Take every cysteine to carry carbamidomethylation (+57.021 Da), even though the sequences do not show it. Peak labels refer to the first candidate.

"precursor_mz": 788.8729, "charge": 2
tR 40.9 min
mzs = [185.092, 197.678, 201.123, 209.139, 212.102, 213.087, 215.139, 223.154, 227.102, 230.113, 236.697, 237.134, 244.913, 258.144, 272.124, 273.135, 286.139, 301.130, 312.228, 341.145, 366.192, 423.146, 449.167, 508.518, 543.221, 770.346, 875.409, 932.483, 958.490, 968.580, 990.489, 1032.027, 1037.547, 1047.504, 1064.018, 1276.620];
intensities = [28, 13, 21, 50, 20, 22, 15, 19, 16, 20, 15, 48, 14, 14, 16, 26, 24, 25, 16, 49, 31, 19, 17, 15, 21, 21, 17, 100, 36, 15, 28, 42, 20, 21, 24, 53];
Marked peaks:
* 932.483 = y8+
* 1047.504 = y9+ +D
* 1276.620 = y11+ +TQ
* 301.130 = b2+ +NW
* 273.135 = a2+
* 341.145 = internal-QDP
Best match: NWTQDPEAFEALR
Confidence in the match: probable
Competing matches: n/a
Modified residues: none; Calculated monoisotopic mass: 1575.7318 Da; Error: -0.3 ppm; Taxon: Chaetomium thermophilum; Neutral mass: 1575.731 Da; Order taken from the database: N1-W2, T3-Q4, P6-R13

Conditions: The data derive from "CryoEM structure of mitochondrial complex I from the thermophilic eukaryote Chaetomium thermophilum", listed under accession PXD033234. Sample source (organism): Thermochaetoides thermophila. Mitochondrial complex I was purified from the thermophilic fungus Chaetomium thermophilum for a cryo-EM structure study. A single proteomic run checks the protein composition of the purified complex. Conditions of this sample: material: purified mitochondrial complex I. The enzyme used for digestion was trypsin. Setup: Orbitrap Fusion Lumos, HCD.